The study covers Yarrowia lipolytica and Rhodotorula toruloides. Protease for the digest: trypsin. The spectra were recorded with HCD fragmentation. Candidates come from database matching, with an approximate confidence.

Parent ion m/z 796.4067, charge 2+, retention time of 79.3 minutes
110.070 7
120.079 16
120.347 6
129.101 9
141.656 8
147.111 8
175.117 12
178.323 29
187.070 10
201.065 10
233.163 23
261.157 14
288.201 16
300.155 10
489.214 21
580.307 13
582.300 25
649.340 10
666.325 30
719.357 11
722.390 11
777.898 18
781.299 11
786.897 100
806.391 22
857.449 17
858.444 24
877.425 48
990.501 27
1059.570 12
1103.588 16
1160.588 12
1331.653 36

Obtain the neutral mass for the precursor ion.
Neutral mass: 1590.799 Da; formula: (m/z − 1.00728) × 2.

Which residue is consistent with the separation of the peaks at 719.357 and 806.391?
Observed 87.034, residue mass 87.032, matched to serine (S).

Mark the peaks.
y1 +R at 175.12 | y4 +PYF at 582.30 | y5 +H at 719.36 | y6 +S at 806.39 | y7 +A at 877.43 | y8 +L at 990.50 | y9 +L at 1103.59 | y10 +C[Nethylmaleimide] at 1331.65 | y10 2+ at 666.33 | b2 +FI at 261.16 | b3 +C[Nethylmaleimide] at 489.21 | a2 at 233.16 | imm. H at 110.07 | imm. F at 120.08

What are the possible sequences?
FIC[Nethylmaleimide]LLASHPYFR
P(correct): 99%

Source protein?
Aspartate-semialdehyde dehydrogenase (Rt10032_c02g1146, A0A511K9X4, Rhodotorula toruloides), residues 23 to 34 (not unique: other genes encoding it, 2).

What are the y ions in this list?
y1, y4, y5, y6, y7, y8, y9 and y10.

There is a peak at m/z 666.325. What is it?
m/z 666.325 is due to y10 2+, that is, the last 10 residues (CLLASHPYFR), charge 2+.